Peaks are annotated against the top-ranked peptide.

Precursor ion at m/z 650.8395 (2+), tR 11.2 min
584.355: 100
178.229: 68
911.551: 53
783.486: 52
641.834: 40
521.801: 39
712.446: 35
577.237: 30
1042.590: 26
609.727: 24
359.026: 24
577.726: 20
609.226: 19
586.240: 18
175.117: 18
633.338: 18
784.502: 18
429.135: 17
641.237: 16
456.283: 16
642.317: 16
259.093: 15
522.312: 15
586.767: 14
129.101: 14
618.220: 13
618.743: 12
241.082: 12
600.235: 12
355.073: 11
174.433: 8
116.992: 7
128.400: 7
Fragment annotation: 175.117 y1 +R, 584.355 y6, 712.446 y7 +K, 783.486 y8 +A, 911.551 y10 +GA, 456.283 y10++, 1042.590 y11 +M, 521.801 y11++, 259.093 b2 +EE, 241.082 b2-H2O, 641.834 precursor-H2O++, 642.317 precursor-NH3++
Possible sequences:
1. EEMGAAKPLAGAR	99%
Monoisotopic mass: 1299.6605 Da
Precursor mass error: +3.0 ppm
Explained intensity: 52%
Bond coverage: 6 of 12
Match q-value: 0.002
Protein: Uncharacterized protein (I4F81_007219, A0ACC3C397)
Location: 50-62
Measured neutral mass: 1299.664 Da
Stretches of unproven order: G4-A5, P8-A12

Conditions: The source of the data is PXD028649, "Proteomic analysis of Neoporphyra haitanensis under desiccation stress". This one is from Pyropia haitanensis. Experimental condition: material: thalli; treatment: hydrated (control). Protein digestion was performed with trypsin. Mass spectrometer: Orbitrap Fusion Lumos. Fragmentation method: HCD.